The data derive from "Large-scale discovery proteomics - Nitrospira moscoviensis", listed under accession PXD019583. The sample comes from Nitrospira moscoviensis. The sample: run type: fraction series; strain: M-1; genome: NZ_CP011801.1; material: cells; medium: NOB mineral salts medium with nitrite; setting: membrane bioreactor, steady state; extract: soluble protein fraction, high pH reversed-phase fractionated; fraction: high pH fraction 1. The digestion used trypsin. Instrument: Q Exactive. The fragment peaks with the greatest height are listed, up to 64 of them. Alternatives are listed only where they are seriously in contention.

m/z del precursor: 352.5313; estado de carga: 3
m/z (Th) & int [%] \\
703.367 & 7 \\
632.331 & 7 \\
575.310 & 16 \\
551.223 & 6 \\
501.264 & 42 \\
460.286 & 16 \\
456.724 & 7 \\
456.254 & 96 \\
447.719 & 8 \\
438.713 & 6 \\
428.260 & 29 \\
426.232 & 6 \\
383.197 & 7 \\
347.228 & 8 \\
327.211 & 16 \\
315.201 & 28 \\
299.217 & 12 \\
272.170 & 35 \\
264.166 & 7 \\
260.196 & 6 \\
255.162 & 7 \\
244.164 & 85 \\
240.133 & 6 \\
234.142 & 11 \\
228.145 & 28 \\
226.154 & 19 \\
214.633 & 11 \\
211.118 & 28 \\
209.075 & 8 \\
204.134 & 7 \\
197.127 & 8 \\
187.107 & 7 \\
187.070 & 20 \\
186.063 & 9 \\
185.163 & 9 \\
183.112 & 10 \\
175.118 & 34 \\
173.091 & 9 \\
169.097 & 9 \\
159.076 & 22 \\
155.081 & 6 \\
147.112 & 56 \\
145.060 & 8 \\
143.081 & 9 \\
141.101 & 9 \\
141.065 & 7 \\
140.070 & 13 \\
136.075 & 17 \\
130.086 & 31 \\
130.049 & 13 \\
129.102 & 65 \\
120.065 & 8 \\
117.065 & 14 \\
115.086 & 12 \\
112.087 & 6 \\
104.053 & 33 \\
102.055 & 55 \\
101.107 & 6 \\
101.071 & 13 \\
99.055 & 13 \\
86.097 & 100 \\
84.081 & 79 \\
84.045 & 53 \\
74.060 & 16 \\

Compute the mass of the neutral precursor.
The expression (m/z − 1.00728) × 3 evaluates to 1054.572 Da.

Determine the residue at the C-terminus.
Lysine, written K.

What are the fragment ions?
{"74.060": "y1²⁺", "84.045": "imm E-H2O", "84.081": "imm K-NH3", "101.107": "imm K", "102.055": "imm E", "112.087": "imm R-NH3", "129.102": "y1-H2O", "130.086": "y1-NH3", "147.112": "y1", "211.118": "b2-NH3", "226.154": "y2-H2O", "228.145": "b2", "244.164": "y2", "299.217": "a3", "315.201": "y3", "327.211": "b3", "426.232": "y4-H2O", "428.260": "a4", "456.254": "b4", "501.264": "y5"}

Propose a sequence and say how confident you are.
ARVEVGEAPK [confident]